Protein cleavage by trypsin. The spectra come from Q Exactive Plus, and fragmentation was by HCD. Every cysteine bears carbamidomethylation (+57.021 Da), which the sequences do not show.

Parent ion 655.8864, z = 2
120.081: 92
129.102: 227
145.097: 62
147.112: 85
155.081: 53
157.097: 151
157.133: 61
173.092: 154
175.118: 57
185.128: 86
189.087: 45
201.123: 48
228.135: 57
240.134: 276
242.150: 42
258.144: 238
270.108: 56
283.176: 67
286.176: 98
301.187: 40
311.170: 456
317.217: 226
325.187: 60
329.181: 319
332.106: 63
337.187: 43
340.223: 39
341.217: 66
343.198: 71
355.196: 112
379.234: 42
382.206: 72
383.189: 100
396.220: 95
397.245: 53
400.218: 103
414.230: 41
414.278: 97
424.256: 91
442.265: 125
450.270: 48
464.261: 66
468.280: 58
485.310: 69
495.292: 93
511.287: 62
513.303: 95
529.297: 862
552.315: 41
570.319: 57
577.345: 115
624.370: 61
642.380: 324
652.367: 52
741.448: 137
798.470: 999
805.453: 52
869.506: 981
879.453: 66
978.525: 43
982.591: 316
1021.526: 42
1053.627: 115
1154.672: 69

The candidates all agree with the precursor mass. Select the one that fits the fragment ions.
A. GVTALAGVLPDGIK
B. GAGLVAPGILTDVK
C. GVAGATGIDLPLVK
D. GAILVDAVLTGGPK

Final answer: A, GVTALAGVLPDGIK.

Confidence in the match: confident
Assignments: 129.10 [a2] | 145.10 [internal TA-CO] | 147.11 [y1] | 155.08 [internal TA-H2O] | 157.10 [b2] | 157.13 [internal AL-CO] | 173.09 [internal TA] | 185.13 [internal AL] | 201.12 [internal VT] | 228.14 [internal AGV] | 240.13 [b3-H2O] | 242.15 [internal LAG] | 258.14 [b3] | 270.11 [internal PDG] | 286.18 [internal TAL] | 301.19 [a4] | 311.17 [b4-H2O] | 317.22 [y3] | 329.18 [b4] | 341.22 [internal LAGV] | 383.19 [internal LPDG] | 414.23 [y4-H2O] | 424.26 [b5-H2O] | 442.27 [b5] | 485.31 [a6] | 495.29 [b6-H2O] | 511.29 [y5-H2O] | 513.30 [b6] | 529.30 [y5] | 552.32 [b7-H2O] | 570.32 [b7] | 624.37 [y6-H2O] | 642.38 [y6] | 741.45 [y7] | 798.47 [y8] | 869.51 [y9] | 982.59 [y10] | 1053.63 [y11] | 1154.67 [y12]